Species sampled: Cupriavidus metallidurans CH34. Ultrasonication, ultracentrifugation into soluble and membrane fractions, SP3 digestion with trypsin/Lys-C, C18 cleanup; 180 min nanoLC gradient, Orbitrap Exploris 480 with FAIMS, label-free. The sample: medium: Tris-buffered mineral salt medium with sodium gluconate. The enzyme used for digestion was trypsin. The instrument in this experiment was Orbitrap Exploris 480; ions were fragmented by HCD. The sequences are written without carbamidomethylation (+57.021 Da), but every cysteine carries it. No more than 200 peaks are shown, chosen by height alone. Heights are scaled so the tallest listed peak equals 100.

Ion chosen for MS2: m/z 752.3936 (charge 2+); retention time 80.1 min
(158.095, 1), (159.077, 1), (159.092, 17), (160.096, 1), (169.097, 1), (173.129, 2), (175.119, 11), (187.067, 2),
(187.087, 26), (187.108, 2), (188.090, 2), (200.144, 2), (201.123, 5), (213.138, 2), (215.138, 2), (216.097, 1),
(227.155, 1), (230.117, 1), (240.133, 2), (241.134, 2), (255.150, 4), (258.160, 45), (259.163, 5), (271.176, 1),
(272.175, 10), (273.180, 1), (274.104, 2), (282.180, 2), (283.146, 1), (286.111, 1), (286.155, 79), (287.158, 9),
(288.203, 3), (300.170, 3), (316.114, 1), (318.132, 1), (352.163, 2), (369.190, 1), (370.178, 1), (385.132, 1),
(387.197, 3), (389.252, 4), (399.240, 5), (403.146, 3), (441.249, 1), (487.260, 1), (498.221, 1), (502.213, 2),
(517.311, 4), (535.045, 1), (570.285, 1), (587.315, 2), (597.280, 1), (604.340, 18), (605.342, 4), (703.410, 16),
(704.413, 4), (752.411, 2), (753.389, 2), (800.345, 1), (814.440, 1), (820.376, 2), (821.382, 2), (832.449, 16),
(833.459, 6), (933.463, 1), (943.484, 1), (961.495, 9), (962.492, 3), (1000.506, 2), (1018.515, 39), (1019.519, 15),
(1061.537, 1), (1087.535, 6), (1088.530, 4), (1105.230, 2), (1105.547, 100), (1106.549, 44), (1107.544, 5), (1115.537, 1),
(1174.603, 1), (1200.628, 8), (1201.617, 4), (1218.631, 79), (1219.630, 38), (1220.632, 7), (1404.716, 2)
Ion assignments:
175.119  y1
288.203  y2
389.252  y3
517.311  y4
604.340  y5
703.410  y6
832.449  y7
961.495  y8
1018.515  y9
1105.547  y10
1218.631  y11
1404.716  y12
286.155  b2
399.240  b3
1115.537  b10
158.095  y1-NH3
271.176  y2-NH3
587.315  y5-NH3
814.440  y7-H2O
943.484  y8-H2O
1000.506  y9-H2O
1087.535  y10-H2O
1200.628  y11-H2O
258.160  a2
169.097  internal-VS-H2O
173.129  internal-LS-CO
187.108  internal-VS
201.123  internal-LS
215.138  internal-TI
216.097  internal-SQ
272.175  internal-WL-CO
274.104  internal-SGE
300.170  internal-WL
316.114  internal-GEE
403.146  internal-SGEE
159.092  imm(W)
160.096  imm(W) isotope
259.163  a2 isotope
273.180  internal-WL-CO isotope
287.158  b2 isotope
605.342  y5 isotope
704.413  y6 isotope
833.459  y7 isotope
962.492  y8 isotope
1019.519  y9 isotope
1088.530  y10-H2O isotope
1106.549  y10 isotope
1107.544  y10 2nd isotope
1219.630  y11 isotope
1220.632  y11 2nd isotope
Best hit: VWLSGEEVSQTIR
Confidence: 99%
Other candidates: nothing close
PTMs: none; Elemental formula: C66H106N18O22; Precursor error: -0.2 ppm; Share of listed intensity explained: 89%; Taxon: Cupriavidus metallidurans; Stretches of unproven order: none